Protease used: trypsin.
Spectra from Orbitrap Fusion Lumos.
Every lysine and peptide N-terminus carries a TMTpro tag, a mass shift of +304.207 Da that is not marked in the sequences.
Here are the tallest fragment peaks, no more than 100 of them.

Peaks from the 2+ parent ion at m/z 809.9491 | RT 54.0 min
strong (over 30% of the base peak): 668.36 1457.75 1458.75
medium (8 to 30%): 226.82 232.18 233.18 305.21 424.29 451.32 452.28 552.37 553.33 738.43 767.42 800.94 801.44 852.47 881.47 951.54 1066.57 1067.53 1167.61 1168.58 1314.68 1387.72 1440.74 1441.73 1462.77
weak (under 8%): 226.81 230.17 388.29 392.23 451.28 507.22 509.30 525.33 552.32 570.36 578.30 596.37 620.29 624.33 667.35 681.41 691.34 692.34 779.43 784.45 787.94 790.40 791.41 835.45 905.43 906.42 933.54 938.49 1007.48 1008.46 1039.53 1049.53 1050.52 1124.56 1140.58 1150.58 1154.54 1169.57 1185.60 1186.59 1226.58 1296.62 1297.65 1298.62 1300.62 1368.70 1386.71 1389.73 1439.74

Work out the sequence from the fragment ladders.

Since the precursor at m/z 809.9491 has charge 2+, its neutral mass is 1617.884 Da.

With water plus a proton (19.018) as the starting point, the y ladder from the C-terminus reads:
y1 451.32: +432.30 = K(+304.21)
y2 552.37: +101.05 = T
y3 681.41: +129.04 = E
y4 738.43: +57.02 = G
y5 852.47: +114.04 = N
y6 951.54: +99.07 = V
y7 1066.57: +115.03 = D
y8 1167.61: +101.04 = T
Delta (MH+ - last y): 451.28 = F with the terminal +304.21

b ions: N-terminus first, starting mass one proton (1.007):
b1 452.28: +451.27 = F with the terminal +304.21
b2 553.33: +101.05 = T
b3 668.36: +115.03 = D
b4 767.42: +99.06 = V
b5 881.47: +114.05 = N
b6 938.49: +57.02 = G
b7 1067.53: +129.04 = E
b8 1168.58: +101.05 = T
MH+ less water exceeds the last b ion by 432.30, corresponding to K(+304.21)

Record: peptide FTDVNGETK, matched; mass 1617.886 Da, calculated.

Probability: 0.99
Matched peaks: 668.36 [b3+], 452.28 [b1+], 951.54 [y6+], 552.37 [y2+], 1067.53 [b7+], 852.47 [y5+], 451.32 [y1+], 738.43 [y4+], 767.42 [b4+], 1167.61 [y8+], 881.47 [b5+], 305.21 [intact tag], 801.44 [parent-NH3++], 424.29 [a1+], 1168.58 [b8+], 800.94 [parent-H2O++], 1066.57 [y7+], 553.33 [b2+], 681.41 [y3+], 938.49 [b6+], 835.45 [y5-NH3+], 1039.53 [a7+], 1150.58 [b8-H2O+], 1140.58 [a8+], 525.33 [a2+], 1049.53 [b7-H2O+], 933.54 [y6-H2O+]